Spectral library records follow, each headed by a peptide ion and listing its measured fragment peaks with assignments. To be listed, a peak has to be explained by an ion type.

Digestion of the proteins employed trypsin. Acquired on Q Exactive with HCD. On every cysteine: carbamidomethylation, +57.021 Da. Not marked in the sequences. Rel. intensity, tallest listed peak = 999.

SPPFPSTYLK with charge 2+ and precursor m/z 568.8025
120.081 145 imm. F
129.103 120 y_1-H2O
130.087 88 y_1-NH3
136.076 190 imm. Y
147.113 175 y_1
157.097 999 a_2
185.092 460 b_2
217.134 164 int(PF-CO)
245.130 95 int(PF)
260.197 62 y_2
282.146 93 b_3
429.216 25 b_4
449.205 54 int(PSTY)
476.766 38 y_8++
525.288 327 y_9++
562.285 45 int(PSTYL)
690.380 45 y_6-H2O
693.327 24 int(PFPSTY)
708.393 642 y_6
855.464 148 y_7
952.516 893 y_8
Reliability: 99%

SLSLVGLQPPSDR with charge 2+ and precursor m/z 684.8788
101.072 41 imm. Q
171.115 26 int(GL)
173.129 256 a_2
175.120 157 y_1
183.115 28 b_2-H2O
185.165 36 int(LV-CO)
201.124 375 b_2
213.160 35 int(LV)
242.152 31 int(LQ)
270.146 254 b_3-H2O
270.182 28 int(LVG)
282.182 36 int(SLV-H2O)
288.157 202 b_3
300.192 39 int(SLV)
339.203 48 int(LQP)
357.217 34 int(SLVG)
373.244 39 a_4
383.229 260 b_4-H2O
401.239 108 b_4
472.313 36 a_5
474.230 45 y_4
482.299 47 b_5-H2O
500.312 37 b_5
539.324 63 b_6-H2O
553.272 55 y_5-H2O
571.285 896 y_5
681.337 32 y_6-H2O
682.318 61 y_6-NH3
699.344 234 y_6
812.428 148 y_7
869.449 999 y_8
968.518 366 y_9
1081.604 57 y_10
1168.633 126 y_11
Reliability: 99%

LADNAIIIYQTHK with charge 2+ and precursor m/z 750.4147
101.071 103 imm. Q
110.072 999 imm. H
129.103 464 y_1-H2O
130.086 103 y_1-NH3
136.076 107 imm. Y
147.113 436 y_1
157.133 168 a_2
185.128 208 b_2
284.172 94 y_2
299.171 88 int(NAI)
300.158 91 b_3
301.115 223 int(ADN)
372.151 213 int(ADNA)
385.219 186 y_3
397.171 97 b_4-NH3
414.196 172 b_4
468.208 209 b_5-NH3
485.235 460 b_5
676.338 405 y_5
789.426 404 y_6
902.510 798 y_7
1015.598 447 y_8
1086.627 83 y_9
Reliability: 99%